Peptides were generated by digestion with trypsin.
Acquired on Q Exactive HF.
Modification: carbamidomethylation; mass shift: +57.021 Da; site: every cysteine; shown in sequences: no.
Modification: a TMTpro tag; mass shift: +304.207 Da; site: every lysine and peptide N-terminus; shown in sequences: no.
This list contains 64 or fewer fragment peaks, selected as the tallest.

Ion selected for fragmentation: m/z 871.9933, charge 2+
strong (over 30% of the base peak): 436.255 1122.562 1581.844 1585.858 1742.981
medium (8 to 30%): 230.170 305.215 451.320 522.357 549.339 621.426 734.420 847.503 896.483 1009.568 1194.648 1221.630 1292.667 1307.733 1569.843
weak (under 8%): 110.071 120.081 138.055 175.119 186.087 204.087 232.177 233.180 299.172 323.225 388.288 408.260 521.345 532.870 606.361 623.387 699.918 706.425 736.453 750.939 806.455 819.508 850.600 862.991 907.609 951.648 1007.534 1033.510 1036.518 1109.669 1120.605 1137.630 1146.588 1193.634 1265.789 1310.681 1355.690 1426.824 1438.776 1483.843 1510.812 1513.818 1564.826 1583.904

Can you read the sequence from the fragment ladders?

A neutral mass of 1741.972 Da follows from the precursor at m/z 871.9933 with charge 2+.

y ladder as read from the C-terminus, with water plus a proton (19.018) as the base:
y1 451.320: +432.302 = K(+304.21)
y2 522.357: +71.037 = A
y3 621.426: +99.069 = V
y4 736.453: +115.027 = D
y5 896.483: +160.030 = C(+57.02)
y6 1009.568: +113.085 = L/I
y7 1137.630: +128.062 = Q
y8 1194.648: +57.018 = G
y9 1307.733: +113.085 = L/I
MH+ exceeds the last y ion by 435.25, corresponding to M with the terminal +304.21

b ions read from the N-terminal end; the starting point is a proton (1.007):
b1 436.255: +435.248 = M with the terminal +304.21
b2 549.339: +113.084 = L/I
b3 606.361: +57.022 = G
b4 734.420: +128.059 = Q
b5 847.503: +113.083 = L/I
b6 1007.534: +160.031 = C(+57.02)
b7 1122.562: +115.028 = D
b8 1221.630: +99.068 = V
b9 1292.667: +71.037 = A
What is left from the last b ion to MH+ less water: 432.30 = K(+304.21)

The peptide in the match is MIGQICDVAK, at 1741.972 Da by calculation. Telling L from I takes more than these masses.

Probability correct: 99%
What each peak is: y1 451.320, y2 522.357, y3 621.426, y4 736.453, y5 896.483, y6 1009.568, y7 1137.630, y8 1194.648, y9 1307.733, b1 436.255, b2 549.339, b3 606.361, b4 734.420, b5 847.503, b6 1007.534, b7 1122.562, b8 1221.630, b9 1292.667, y7-NH3 1120.605, a1 408.260, a2 521.345, a4 706.425, a5 819.508, a8 1193.634, prec-H2O 2+ 862.991, prec 1742.981, internal GQ 186.087, internal IGQ 299.172, intact tag 305.215